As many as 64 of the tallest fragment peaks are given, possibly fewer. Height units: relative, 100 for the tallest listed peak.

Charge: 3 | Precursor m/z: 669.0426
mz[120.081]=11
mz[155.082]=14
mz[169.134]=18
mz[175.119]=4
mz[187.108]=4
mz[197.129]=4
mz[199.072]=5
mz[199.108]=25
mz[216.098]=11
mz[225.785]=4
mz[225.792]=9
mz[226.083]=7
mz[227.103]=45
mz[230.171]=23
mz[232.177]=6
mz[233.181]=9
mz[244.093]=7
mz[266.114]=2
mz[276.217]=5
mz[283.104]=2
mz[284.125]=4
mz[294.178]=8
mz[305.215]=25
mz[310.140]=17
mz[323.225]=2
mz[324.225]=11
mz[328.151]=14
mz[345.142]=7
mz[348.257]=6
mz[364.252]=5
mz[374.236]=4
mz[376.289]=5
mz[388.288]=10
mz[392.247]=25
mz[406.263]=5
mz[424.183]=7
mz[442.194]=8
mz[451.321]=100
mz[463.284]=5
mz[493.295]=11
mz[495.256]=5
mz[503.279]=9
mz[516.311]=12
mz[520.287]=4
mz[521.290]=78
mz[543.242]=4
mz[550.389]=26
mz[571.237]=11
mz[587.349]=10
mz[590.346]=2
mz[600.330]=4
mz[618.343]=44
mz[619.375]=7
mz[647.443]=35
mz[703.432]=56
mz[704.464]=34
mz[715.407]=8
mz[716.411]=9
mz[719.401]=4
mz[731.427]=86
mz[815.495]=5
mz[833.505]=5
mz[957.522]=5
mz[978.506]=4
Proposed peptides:
1) (tmtpro)-SEPIPETNEGPVK(tmtpro) (confidence 99%)
Modifications: a TMTpro tag on the N-terminus and a TMTpro tag on K13 | Cleavages seen: 10 of 12 | Species: Rattus norvegicus | Residues the ladder does not order: P5-E6, T7-N8
Fragment assignments:
| m/z | ion |
|---|---|
| 451.321 | y1 |
| 550.389 | y2 |
| 647.443 | y3 |
| 324.225 | y3^2 |
| 704.464 | y4 |
| 833.505 | y5 |
| 392.247 | b1 |
| 521.290 | b2 |
| 618.343 | b3 |
| 731.427 | b4 |
| 957.522 | b6 |
| 815.495 | y5-H2O |
| 503.279 | b2-H2O |
| 600.330 | b3-H2O |
| 364.252 | a1 |
| 493.295 | a2 |
| 590.346 | a3 |
| 703.432 | a4 |
| 155.082 | int GP |
| 169.134 | int PV-CO |
| 197.129 | int PV |
| 199.108 | int EP-CO |
| 216.098 | int TN |
| 226.083 | int NE-H2O |
| 227.103 | int EP |
| 244.093 | int NE |
| 266.114 | int EGP-H2O |
| 284.125 | int EGP |
| 310.140 | int PET-H2O |
| 328.151 | int PET |
| 345.142 | int ETN |
| 442.194 | int PETN |
| 571.237 | int PETNE |
| 305.215 | cleaved tag |

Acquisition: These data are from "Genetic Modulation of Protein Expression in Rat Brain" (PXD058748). The biological source of the sample is Rattus norvegicus. Sample details: material: whole brain. Proteins were subjected to digestion with trypsin. The mass spectrometer used was Orbitrap Fusion, with HCD as the fragmentation method.